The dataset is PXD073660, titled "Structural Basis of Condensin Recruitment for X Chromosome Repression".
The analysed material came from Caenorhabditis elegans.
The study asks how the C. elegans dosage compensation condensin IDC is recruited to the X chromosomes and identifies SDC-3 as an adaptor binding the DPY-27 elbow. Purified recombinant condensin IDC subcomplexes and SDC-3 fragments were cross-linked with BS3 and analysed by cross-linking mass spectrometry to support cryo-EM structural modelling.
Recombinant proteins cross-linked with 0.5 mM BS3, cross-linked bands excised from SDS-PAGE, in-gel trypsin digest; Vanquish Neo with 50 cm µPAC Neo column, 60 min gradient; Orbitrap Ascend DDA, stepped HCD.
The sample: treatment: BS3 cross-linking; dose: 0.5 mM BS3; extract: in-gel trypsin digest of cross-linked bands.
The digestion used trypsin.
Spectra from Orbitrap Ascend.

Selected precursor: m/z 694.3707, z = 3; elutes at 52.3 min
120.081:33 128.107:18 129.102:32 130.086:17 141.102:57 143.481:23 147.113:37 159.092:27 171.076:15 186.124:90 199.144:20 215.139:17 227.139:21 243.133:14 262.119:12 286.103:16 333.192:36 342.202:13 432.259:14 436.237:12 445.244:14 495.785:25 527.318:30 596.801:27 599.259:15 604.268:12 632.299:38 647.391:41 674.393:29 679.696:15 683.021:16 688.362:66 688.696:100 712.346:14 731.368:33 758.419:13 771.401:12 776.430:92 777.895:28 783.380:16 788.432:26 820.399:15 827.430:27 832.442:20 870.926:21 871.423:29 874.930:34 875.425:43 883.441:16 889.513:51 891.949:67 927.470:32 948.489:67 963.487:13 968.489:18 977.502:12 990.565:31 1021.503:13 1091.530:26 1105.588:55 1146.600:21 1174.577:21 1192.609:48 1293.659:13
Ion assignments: p-NH3+++ at 688.70; y6 at 776.43; y16++ at 948.49; y15++ at 891.95; p-H2O+++ at 688.36; b2-H2O++ at 141.10; y9 at 1105.59; y7 at 889.51; y10 at 1192.61; y5 at 647.39; y1 at 147.11; y2 at 333.19; imm. F at 120.08; y1-H2O at 129.10; y8 at 990.57; b4 at 527.32; b5 at 674.39; y13++ at 777.90; y14++ at 827.43; b10++ at 596.80; imm. W at 159.09; b6 at 788.43; b9 at 1091.53; y8++ at 495.79; b10-H2O at 1174.58; y1-NH3 at 130.09; internal TL at 215.14; y15-NH3++ at 883.44; b7++ at 445.24; internal LE at 243.13; y3 at 432.26; y6-H2O at 758.42; y11 at 1293.66; internal LEV at 342.20; b7-H2O++ at 436.24; b6-NH3 at 771.40; internal FN at 262.12
What it could be:
- K(+57.02)LEVFNTSDTLESKVWK (50%)
- (+57.02)-KLEVFNTSDTLESKVWK (40%)
These differ only in where the modification sits.
Protein match: Condensin complex subunit dpy-26 (dpy-26, G5EGE9); Protein positions: 484-500; Organism: Caenorhabditis elegans